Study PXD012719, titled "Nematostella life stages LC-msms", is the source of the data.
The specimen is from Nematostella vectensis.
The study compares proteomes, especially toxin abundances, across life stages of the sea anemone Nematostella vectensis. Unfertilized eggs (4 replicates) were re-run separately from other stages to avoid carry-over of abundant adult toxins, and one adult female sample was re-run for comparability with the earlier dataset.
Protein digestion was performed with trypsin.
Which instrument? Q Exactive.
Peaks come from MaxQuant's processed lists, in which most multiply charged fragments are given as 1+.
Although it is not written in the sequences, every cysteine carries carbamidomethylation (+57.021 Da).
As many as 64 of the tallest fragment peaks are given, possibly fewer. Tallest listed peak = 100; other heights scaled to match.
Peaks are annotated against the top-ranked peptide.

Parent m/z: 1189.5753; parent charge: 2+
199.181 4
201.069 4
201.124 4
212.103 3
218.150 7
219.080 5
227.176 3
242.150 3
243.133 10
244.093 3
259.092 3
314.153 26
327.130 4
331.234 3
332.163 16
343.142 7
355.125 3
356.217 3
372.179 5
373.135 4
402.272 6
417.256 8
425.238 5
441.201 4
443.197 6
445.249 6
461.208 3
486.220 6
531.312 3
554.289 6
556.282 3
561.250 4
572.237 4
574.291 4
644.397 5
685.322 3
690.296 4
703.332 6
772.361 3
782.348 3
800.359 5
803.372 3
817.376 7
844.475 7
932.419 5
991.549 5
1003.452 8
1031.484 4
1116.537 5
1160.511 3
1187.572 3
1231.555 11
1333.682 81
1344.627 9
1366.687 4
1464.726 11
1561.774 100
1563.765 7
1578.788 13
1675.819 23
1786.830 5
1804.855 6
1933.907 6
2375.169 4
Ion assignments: 1561.77 y_14, 1333.68 y_12, 314.15 b_3-H2O, 1675.82 y_15, 332.16 b_3, 1464.73 y_13, 243.13 int(IE), 417.26 a_4, 817.38 b_7, 343.14 int(NPM), 218.15 y_2, 844.48 y_8, 402.27 y_4, 445.25 b_4, 486.22 int(IEEN), 1804.86 y_16, 1933.91 y_17, 703.33 b_6, 372.18 int(IEE), 991.55 y_9, 644.40 y_6, 219.08 b_2, 201.07 b_2-H2O, 199.18 int(II-CO), 373.14 int(EEN), 201.12 y_2-NH3, 690.30 int(PNMFAE), 561.25 int(PNMFA), 574.29 b_5, 531.31 y_5, 685.32 b_6-H2O, 259.09 int(EE), 244.09 int(EN), 556.28 b_5-H2O, 355.13 int(EEN-H2O), 331.23 y_3, 356.22 int(IIE), 212.10 int(NP), 227.18 int(II)
Putative IDs:
#1 MSIIEENPMPNMFAELEAIAK: 99%
Modifications: none | Molecular formula: C104H168N24O33S3 | Theoretical neutral mass: 2377.1368 Da | Precursor error: -0.3 ppm | Bonds covered: 15 of 20 | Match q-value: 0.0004